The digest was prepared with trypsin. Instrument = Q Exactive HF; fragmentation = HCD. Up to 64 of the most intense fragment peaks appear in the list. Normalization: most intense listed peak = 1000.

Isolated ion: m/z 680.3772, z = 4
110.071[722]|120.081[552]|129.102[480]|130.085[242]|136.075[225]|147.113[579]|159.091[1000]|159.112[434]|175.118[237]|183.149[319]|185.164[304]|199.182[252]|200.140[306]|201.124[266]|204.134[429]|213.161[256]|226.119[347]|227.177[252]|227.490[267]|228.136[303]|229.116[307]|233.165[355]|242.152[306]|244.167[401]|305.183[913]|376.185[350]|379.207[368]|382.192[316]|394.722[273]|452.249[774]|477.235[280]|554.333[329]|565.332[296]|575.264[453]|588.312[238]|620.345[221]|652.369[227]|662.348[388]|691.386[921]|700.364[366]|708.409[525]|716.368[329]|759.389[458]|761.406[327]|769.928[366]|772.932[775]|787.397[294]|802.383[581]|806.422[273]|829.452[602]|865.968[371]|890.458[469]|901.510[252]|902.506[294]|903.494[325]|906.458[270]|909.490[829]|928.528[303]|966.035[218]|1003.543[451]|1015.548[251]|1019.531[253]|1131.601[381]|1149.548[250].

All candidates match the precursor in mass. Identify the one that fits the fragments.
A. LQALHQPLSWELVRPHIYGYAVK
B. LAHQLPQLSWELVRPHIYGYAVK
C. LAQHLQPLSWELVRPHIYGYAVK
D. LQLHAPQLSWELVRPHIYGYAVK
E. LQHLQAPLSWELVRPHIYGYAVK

Candidate E.

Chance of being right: 0.99
Peak assignments:
110.07,immonium H
129.10,y1-H2O+
130.09,y1-NH3+
136.08,immonium Y
147.11,y1+
159.09,immonium W
159.11,y3++
242.15,b2+
379.21,b3+
394.72,b7++
620.35,b5+
691.39,b6+
700.36,y6+
708.41,y12++
772.93,y13++
865.97,y14++
901.51,b8+
909.49,y15++
966.04,y16++